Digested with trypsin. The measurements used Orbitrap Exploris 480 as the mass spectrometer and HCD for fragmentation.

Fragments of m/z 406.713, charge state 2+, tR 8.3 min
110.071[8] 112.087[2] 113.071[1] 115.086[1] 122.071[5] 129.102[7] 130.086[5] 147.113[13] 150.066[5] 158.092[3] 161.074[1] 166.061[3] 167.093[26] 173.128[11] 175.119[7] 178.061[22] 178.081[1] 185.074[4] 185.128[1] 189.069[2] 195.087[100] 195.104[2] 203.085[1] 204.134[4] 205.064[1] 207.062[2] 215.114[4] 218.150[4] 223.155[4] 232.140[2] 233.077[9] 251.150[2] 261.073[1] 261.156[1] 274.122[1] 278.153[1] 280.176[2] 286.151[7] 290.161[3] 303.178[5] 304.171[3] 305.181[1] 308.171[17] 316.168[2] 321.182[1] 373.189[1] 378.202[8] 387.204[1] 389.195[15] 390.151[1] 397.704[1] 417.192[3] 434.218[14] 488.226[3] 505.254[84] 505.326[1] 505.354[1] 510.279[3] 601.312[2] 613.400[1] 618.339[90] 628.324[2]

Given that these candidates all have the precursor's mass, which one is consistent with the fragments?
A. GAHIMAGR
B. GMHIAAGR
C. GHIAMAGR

Which one? C, GHIAMAGR.

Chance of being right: 99%
Peak annotations:
mz,ion
175.119,y1
232.140,y2
303.178,y3
434.218,y4
505.254,y5
618.339,y6
378.202,y7++
195.087,b2
308.171,b3
158.092,y1-NH3
215.114,y2-NH3
286.151,y3-NH3
417.192,y4-NH3
488.226,y5-NH3
601.312,y6-NH3
290.161,b3-H2O
167.093,a2
280.176,a3
397.704,parent-H2O++
185.128,internal IA
203.085,internal AM
223.155,internal HI-CO
251.150,internal HI
274.122,internal AMA
316.168,internal IAM
387.204,internal IAMA
110.071,immonium H
112.087,immonium R-NH3